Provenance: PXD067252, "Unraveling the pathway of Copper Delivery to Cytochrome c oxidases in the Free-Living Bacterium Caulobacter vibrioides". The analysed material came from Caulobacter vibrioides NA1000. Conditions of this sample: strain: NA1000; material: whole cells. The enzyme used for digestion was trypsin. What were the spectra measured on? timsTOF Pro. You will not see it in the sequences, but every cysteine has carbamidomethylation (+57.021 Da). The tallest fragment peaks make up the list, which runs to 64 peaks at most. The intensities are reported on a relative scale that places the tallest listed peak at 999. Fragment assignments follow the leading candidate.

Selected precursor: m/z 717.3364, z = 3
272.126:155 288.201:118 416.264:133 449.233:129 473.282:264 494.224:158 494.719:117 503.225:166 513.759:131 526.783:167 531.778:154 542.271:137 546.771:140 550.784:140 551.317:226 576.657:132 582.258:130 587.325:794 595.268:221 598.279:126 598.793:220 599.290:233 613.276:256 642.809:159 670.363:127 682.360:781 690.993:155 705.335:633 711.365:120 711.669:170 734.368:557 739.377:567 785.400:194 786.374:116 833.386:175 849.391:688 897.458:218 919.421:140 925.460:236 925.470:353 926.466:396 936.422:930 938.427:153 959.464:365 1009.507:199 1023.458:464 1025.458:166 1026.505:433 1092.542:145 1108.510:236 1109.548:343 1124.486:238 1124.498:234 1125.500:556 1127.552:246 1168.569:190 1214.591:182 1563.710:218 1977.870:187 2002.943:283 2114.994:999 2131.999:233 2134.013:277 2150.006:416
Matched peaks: 288.201: y2 +IR, 416.264: y3 +Q, 473.282: y4 +G, 587.325: y5 +N, 734.368: y6 +M[Oxidation], 849.391: y7 +D, 936.422: y8 +S, 1023.458: y9 +S, 1124.498: y10 +T, 613.276: y11++ +T, 551.317: b5, 682.360: b6 +M, 739.377: b7 +G, 925.460: b8 +W, 1026.505: b9 +T, 513.759: b9++, 1127.552: b10 +T, 1214.591: b11 +S, 1563.710: b14 +SDM[Oxidation], 670.363: y6-CH4SO, 503.225: y9-H2O++, 1109.548: b10-H2O, 598.793: b11-H2O++, 599.290: b11-NH3++, 642.809: b12-NH3++, 711.669: precursor-NH3+++, 2150.006: precursor
Match: KPDPLMGWTTSSDM[Oxidation]NGQIR (confidence 99%)
PTMs: oxidation on M14
Molecular formula: C90H144N26O31S2
Intensity explained: 52%
Bond coverage: 13 of 18
Species: Caulobacter vibrioides
Residues whose order the peaks leave open: K1-L5, I18-R19